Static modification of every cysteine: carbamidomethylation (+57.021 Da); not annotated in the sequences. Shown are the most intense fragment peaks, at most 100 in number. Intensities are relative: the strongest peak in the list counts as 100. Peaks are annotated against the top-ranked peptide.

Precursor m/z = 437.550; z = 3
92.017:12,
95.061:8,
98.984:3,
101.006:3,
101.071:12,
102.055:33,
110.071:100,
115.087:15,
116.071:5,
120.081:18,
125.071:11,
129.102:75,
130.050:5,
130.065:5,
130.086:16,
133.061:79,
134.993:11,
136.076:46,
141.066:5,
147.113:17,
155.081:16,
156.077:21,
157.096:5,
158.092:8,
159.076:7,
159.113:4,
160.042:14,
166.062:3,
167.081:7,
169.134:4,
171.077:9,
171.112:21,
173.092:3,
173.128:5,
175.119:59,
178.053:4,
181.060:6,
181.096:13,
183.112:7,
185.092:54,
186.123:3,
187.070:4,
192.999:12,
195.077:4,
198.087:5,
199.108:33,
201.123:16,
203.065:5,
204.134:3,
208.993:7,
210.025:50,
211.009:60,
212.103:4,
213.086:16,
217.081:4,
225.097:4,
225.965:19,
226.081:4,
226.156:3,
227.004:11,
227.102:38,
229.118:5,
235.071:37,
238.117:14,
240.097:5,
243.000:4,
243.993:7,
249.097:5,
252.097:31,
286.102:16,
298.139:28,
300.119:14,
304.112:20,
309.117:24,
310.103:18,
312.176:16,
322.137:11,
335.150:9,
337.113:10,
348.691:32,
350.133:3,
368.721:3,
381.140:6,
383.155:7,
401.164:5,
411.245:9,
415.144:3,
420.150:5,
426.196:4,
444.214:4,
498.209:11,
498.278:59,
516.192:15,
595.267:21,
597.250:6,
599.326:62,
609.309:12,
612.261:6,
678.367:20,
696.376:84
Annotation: 175.119 = y1 +R, 312.176 = y2 +H, 411.245 = y3 +V, 498.278 = y4 +S, 599.326 = y5 +T, 696.376 = y6 +P, 348.691 = y6++, 213.086 = b2 +DP, 300.119 = b3 +S, 415.144 = b4 +D, 516.192 = b5 +T, 158.092 = y1-NH3, 678.367 = y6-H2O, 195.077 = b2-H2O, 597.250 = b6-H2O, 185.092 = a2, 286.102 = internal SDT-H2O, 304.112 = internal SDT, 401.164 = internal PSDT, 110.071 = imm(H)
ID: DPSDTVPTSVHR 0.99
PTMs: none
Chemical formula: C54H87N17O21
Monoisotopic mass: 1309.6262 Da
Explained intensity: 35%
Cleavages seen: 10 of 11
From protein: Phospholipase B1, membrane-associated (PLB1, Q6P1J6)
Stretches of unproven order: D1-P2

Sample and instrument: Sample source (organism): Homo sapiens. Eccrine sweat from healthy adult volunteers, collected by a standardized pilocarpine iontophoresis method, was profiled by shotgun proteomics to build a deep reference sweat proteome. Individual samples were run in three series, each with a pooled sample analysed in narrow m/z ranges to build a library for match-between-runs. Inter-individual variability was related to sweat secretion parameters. The sample: material: eccrine sweat; clinical group: healthy. Proteins were subjected to digestion with trypsin. Instrument of acquisition: Q Exactive Plus. Charge deconvolution was applied to those fragments whose charge was readable.